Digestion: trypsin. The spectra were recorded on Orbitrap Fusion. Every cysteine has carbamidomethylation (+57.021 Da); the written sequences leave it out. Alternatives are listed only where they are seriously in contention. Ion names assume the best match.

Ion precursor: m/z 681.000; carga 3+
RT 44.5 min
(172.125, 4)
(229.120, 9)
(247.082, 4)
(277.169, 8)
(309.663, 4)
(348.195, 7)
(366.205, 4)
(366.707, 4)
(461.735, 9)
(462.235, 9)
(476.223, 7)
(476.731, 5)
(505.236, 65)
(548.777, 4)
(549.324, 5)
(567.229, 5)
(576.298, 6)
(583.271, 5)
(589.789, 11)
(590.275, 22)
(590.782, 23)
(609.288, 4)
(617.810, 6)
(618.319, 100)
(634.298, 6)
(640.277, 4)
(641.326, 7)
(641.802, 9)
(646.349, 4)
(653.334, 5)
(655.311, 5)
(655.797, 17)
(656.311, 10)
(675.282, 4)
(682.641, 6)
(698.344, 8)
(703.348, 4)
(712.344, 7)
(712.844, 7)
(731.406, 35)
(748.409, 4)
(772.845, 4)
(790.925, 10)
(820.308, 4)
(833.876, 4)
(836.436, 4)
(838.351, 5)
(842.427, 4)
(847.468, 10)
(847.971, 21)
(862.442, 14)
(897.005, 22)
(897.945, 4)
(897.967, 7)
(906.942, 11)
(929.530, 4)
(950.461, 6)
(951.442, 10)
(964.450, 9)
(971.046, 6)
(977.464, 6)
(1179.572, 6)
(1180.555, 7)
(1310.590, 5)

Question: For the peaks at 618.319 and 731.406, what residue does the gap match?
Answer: For a gap of 113.087, the match is leucine or isoleucine (L/I), with residue mass 113.084.

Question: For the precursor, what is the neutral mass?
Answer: That works out to 2039.978 Da: (m/z − 1.00728) × 3.

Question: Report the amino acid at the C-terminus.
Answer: Arginine, written R.

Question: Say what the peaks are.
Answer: 618.32 (y5); 505.24 (y4); 731.41 (y6); 590.78 (b10^2 isotope); 590.28 (b10^2); 655.80 (b11^2); 862.44 (y7); 906.94 (y15^2); 951.44 (b8); 964.45 (y16^2); 229.12 (b2); 712.84 (b12^2 isotope); 712.34 (b12^2); 476.22 (b8^2); 977.46 (y8); 1179.57 (b10); 1310.59 (b11); 838.35 (b7); 703.35 (b12-H2O^2); 897.95 (y15-H2O^2); 842.43 (y14^2); 366.21 (y6^2); 309.66 (y5^2)

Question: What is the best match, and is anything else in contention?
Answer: LDEVDHQ[Deamidated]ILDMLIDNTR [0.95]

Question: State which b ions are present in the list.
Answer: b2, b7, b8, b10, b11 and b12.

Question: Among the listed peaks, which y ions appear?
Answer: y4, y5, y6, y7, y8, y14, y15 and y16.